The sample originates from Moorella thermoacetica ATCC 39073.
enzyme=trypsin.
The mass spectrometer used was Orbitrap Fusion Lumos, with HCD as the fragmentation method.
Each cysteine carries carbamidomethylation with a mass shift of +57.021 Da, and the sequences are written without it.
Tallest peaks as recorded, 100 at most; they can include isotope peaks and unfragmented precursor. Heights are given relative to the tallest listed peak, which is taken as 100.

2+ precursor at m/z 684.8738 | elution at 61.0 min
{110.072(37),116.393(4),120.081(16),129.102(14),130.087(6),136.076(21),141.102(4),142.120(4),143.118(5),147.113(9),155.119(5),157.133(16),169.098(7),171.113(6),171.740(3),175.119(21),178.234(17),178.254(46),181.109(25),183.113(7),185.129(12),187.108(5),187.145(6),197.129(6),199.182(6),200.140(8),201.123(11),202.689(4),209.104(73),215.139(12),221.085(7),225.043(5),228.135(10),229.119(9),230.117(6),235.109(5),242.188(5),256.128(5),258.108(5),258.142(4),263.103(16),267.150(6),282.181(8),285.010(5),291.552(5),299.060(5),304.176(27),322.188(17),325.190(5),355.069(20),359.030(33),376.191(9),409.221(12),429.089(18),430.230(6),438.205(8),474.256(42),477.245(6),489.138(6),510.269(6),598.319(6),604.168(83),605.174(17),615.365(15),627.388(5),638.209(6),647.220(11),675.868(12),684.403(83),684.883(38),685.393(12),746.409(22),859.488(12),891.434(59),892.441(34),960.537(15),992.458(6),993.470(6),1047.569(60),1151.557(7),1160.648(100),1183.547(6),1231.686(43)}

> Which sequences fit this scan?
HAISTIMPFRPV
Confidence in the match: 99%
Other possibilities: none in contention

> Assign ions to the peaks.
215.139 [y2] | 615.365 [y5] | 746.409 [y6] | 859.488 [y7] | 960.537 [y8] | 1047.569 [y9] | 1160.648 [y10] | 1231.686 [y11] | 209.104 [b2] | 322.188 [b3] | 409.221 [b4] | 510.269 [b5] | 197.129 [y2-H2O] | 304.176 [b3-H2O] | 181.109 [a2] | 675.868 [prec-H2O^2+] | 684.883 [prec^2+] | 157.133 [AI-CO internal] | 183.113 [IS-H2O internal] | 185.129 [AI internal] | 201.123 [IS internal] | 110.072 [imm. H] | 120.081 [imm. F]

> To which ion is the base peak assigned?
The annotation at m/z 1160.648 is y10, which stands for the last 10 residues (ISTIMPFRPV), charge 1+.

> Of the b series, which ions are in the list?
b2, b3, b4 and b5.

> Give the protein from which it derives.
RNA-binding protein Hfq (hfq, Q2RJF9), residues 59 to 70.